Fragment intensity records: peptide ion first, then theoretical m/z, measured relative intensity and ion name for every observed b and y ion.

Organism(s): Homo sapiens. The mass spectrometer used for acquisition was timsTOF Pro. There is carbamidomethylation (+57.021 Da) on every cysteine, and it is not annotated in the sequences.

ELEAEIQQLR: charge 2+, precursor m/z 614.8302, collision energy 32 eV
288.203 36 y2
372.177 37 b3
416.262 34 y3
443.214 27 b4
544.320 37 y4
657.404 56 y5
685.340 36 b6
786.447 100 y6
857.484 63 y7
986.527 44 y8

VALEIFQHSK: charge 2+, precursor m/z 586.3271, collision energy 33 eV
234.145 21 y2
284.197 25 b3
371.204 40 y3
499.262 26 y4
646.331 100 y5
673.392 24 b6
759.415 98 y6
888.457 44 y7
1001.541 47 y8
1072.579 27 y9

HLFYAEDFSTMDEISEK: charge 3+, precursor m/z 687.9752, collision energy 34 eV
363.187 100 y3
398.219 83 b3
476.271 69 y4
561.282 43 b4
605.314 46 y5
632.319 43 b5
720.341 18 y6
761.362 68 b6
851.382 22 y7
876.389 87 b7
952.429 46 y8
1023.457 22 b8
1039.461 32 y9
1110.489 40 b9
1186.530 33 y10

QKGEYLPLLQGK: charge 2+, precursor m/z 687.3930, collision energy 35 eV
314.182 100 b3
332.193 36 y3
445.277 42 y4
606.288 26 b5
655.414 43 y6
719.372 61 b6
768.498 28 y7
931.561 34 y8
1042.593 21 b9
1117.625 36 y10
1227.673 8 b11

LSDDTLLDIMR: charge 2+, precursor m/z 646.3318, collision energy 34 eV
306.159 8 y2
316.150 8 b3
419.243 18 y3
431.177 8 b4
532.225 31 b5
534.270 38 y4
645.309 10 b6
647.354 100 y5
758.393 11 b7
760.439 87 y6
861.486 52 y7
873.420 7 b8
976.513 36 y8
986.504 5 b9
1091.540 67 y9
1178.572 52 y10